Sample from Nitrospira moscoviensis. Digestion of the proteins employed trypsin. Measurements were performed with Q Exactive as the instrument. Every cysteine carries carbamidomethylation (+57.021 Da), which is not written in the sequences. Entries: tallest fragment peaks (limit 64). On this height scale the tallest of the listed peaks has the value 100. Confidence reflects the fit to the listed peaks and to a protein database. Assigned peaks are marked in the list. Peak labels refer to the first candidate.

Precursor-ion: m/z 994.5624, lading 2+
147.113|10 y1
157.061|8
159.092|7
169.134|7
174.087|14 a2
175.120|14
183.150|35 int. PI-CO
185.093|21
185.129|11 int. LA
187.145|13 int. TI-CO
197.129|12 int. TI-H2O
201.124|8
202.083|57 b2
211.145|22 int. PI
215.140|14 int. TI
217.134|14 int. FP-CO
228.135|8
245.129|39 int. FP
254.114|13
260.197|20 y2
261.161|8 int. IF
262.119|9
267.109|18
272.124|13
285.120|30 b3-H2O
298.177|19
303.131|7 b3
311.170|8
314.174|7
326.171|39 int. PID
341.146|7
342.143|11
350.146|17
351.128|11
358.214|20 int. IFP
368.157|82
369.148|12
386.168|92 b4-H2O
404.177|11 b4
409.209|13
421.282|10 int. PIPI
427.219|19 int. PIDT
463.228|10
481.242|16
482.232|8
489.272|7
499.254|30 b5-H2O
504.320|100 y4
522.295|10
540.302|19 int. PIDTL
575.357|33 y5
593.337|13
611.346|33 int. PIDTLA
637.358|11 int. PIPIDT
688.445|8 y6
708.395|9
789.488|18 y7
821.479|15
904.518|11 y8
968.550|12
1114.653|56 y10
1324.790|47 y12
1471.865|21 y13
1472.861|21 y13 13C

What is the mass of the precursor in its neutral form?
Taking the proton mass 1.00728 off the m/z and then multiplying by 2 gives 1987.110 Da.

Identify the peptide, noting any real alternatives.
NSTTIFPIPIDTLAPFIK
Assignment confidence: 99%